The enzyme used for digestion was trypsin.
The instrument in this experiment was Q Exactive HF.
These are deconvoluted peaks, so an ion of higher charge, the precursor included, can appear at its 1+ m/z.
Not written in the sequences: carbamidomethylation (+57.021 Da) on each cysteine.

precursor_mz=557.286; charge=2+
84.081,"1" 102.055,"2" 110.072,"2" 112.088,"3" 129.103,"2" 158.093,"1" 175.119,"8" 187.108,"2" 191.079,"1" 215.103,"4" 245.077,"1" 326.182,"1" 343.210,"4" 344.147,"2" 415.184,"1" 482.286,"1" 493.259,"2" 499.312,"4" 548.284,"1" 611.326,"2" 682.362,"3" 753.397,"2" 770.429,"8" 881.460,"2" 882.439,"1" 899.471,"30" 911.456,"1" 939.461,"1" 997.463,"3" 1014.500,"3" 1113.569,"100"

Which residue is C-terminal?
Arginine (R).

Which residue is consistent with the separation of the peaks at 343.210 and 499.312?
The distance between the peaks is 156.102, which fits the residue mass of arginine (R), 156.101.

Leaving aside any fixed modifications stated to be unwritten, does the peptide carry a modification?
No, nothing to report.

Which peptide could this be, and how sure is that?
1. VDEAAERPAR: confident

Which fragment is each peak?
175.12 = y1, 343.21 = y3, 499.31 = y4, 770.43 = y7, 899.47 = y8, 1014.50 = y9, 215.10 = b2, 344.15 = b3, 415.18 = b4, 939.46 = b9, 158.09 = y1-NH3, 326.18 = y3-NH3, 482.29 = y4-NH3, 611.33 = y5-NH3, 682.36 = y6-NH3, 753.40 = y7-NH3, 881.46 = y8-H2O, 882.44 = y8-NH3, 997.46 = y9-NH3, 187.11 = a2, 911.46 = a9, 548.28 = parent-H2O++, 1113.57 = parent, 245.08 = DE internal, 102.06 = imm E, 112.09 = imm R-NH3

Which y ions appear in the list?
y1, y3, y4, y7, y8 and y9.

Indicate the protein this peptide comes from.
Electron transfer flavoprotein subunit beta (etfB, A0ABY3ZAW8), residues 227 to 236.

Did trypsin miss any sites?
None.